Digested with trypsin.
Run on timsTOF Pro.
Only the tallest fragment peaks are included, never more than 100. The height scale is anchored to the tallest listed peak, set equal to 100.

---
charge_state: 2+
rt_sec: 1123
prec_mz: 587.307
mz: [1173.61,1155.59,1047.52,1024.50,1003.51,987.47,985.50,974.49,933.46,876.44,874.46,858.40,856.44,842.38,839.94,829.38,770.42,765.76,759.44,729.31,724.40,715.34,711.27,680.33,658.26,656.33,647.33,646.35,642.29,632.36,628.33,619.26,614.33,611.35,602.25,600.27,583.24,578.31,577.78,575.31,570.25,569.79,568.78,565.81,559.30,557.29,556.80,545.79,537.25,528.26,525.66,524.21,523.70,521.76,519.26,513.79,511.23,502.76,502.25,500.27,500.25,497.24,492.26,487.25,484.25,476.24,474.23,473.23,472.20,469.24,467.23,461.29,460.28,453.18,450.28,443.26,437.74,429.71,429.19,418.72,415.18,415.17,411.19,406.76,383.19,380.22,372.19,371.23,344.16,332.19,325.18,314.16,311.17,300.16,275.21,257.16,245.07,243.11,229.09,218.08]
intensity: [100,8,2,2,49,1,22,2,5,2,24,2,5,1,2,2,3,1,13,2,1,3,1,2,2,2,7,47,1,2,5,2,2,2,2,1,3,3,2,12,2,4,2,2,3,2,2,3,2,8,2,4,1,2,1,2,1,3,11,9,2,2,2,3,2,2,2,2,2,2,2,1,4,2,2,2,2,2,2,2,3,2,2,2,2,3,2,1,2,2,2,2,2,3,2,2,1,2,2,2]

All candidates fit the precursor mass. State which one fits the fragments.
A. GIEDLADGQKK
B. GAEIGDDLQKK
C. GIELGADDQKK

Select A (GIEDLADGQKK). Count of matched b and y ions: 13 for A, 2 for B and 7 for C.

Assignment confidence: high
Peak identities: 275.21 = y2 | 460.28 = y4 | 575.31 = y5 | 646.35 = y6 | 759.44 = y7 | 380.22 = y7++ | 874.46 = y8 | 437.74 = y8++ | 1003.51 = y9 | 502.25 = y9++ | 300.16 = b3 | 415.18 = b4 | 528.26 = b5 | 443.26 = y4-NH3 | 628.33 = y6-H2O | 856.44 = y8-H2O | 985.50 = y9-H2O | 500.27 = a5 | 578.31 = parent-H2O++ | 1173.61 = parent | 257.16 = int(QK)